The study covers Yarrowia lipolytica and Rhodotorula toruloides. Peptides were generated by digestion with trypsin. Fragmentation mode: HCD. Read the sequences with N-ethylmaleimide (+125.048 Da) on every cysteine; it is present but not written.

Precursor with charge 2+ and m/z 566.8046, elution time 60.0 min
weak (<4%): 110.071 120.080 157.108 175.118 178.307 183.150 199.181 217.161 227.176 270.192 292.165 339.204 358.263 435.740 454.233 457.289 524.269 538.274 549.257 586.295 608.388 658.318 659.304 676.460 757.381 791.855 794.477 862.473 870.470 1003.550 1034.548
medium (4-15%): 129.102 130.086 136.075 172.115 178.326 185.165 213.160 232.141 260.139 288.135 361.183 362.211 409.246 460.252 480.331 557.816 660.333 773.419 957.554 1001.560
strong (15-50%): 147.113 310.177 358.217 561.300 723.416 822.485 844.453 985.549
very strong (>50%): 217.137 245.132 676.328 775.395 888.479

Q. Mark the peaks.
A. y1 = 175.118; y2 = 232.141; y3 = 361.183; y4 = 460.252; y5 = 561.300; y6 = 676.328; y7 = 775.395; y8 = 888.479; y9 = 1001.560; b2 = 245.132; b3 = 358.217; b4 = 457.289; y1-H2O = 157.108; y6-H2O = 658.318; y6-NH3 = 659.304; y7-H2O = 757.381; y8-H2O = 870.470; y8-H2O^2 = 435.740; a2 = 217.137; internal LV-CO = 185.165; internal LL-CO = 199.181; internal LV = 213.160; internal LL = 227.176

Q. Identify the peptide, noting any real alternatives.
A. MLLVDTVEGR
Posterior probability: 0.99

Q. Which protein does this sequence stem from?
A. Glutamate synthase [NADH] (Rt10032_c02g0635, A0A511K8D7, Rhodotorula toruloides), residues 487 to 496 (not unique: other genes encoding it, 2).